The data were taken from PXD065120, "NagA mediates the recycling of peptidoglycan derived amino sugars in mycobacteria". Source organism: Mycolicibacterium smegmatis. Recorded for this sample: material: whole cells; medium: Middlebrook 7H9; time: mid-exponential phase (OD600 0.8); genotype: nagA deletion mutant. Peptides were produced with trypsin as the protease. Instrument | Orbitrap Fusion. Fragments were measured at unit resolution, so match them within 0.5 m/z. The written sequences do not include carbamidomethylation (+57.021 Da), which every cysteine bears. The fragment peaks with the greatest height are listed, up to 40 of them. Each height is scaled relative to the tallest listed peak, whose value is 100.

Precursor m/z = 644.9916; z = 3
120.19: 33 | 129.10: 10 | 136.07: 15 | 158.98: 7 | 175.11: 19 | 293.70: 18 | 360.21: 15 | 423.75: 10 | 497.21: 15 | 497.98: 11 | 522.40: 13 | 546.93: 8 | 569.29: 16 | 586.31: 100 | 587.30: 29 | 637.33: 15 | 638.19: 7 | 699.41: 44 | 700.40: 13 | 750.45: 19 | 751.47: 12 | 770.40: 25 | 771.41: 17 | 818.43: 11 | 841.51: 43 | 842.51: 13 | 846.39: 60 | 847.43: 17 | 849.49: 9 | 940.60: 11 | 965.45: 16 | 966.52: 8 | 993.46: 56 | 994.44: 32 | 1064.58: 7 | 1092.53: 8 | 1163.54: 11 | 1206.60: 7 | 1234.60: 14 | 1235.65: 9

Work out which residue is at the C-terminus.
Arginine, symbol R.

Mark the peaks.
- immonium F, 120.19
- a1, 129.10
- immonium Y, 136.07
- y1, 175.11
- y5++, 293.70
- y3, 360.21
- b6++, 423.75
- b7++, 497.21
- b8++, 546.93
- y5-NH3, 569.29
- y5, 586.31
- y5 isotope, 587.30
- y7, 770.40
- a6, 818.43
- y8, 841.51
- y8 isotope, 842.51
- b6, 846.39
- b6 isotope, 847.43
- y9, 940.60
- a7, 965.45
- b7, 993.46
- b7 isotope, 994.44
- a8, 1064.58
- b8, 1092.53
- b9, 1163.54
- a10, 1206.60
- b10 or y11, 1234.60

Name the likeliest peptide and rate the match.
RYDTYFFVAALPEGQR
How sure: 99%